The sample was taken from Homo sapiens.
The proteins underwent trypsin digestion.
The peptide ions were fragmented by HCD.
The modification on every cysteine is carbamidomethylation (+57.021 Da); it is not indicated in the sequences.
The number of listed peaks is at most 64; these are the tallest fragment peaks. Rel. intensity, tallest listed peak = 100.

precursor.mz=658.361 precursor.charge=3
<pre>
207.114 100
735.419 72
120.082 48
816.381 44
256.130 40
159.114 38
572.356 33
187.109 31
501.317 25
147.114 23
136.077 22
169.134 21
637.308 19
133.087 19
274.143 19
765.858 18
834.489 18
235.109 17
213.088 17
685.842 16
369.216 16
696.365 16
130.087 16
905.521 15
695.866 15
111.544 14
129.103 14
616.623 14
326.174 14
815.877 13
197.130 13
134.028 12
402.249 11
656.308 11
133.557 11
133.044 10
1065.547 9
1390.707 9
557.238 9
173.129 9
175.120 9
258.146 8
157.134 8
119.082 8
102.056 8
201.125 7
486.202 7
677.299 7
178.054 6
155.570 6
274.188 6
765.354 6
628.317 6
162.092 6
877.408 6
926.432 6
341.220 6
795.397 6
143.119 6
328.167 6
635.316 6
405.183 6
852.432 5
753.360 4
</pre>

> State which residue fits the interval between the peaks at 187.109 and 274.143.
Spacing 87.034 -> serine (S), residue mass 87.032.

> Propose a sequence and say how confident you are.
1) SVSLPVPDLCAVYAVQVR: 99%

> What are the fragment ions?
y6+ (735.419); b3-H2O+ (256.130); a2+ (159.114); y5+ (572.356); b2+ (187.109); y4+ (501.317); Y immonium (136.077); b3+ (274.143); y7+ (834.489); b4-H2O+ (369.216); y12++ isotope (696.365); y8+ (905.521); y12++ (695.866); int(PDL) (326.174); y3+ (402.249); int(PDLCAV) (656.308); C(cam) immonium (133.044); y9+ (1065.547); y12+ (1390.707); int(PDLCA) (557.238); y1+ (175.120); int(PDLC) (486.202); y2+ (274.188)

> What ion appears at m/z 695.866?
The annotation at m/z 695.866 is y12++, which stands for the last 12 residues (PDLCAVYAVQVR), charge 2+.

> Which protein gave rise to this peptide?
Leptin receptor (LEPR, P48357), residues 595 to 612.

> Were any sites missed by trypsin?
Missed sites: 0.

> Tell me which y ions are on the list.
y1, y2, y3, y4, y5, y6, y7, y8, y9 and y12.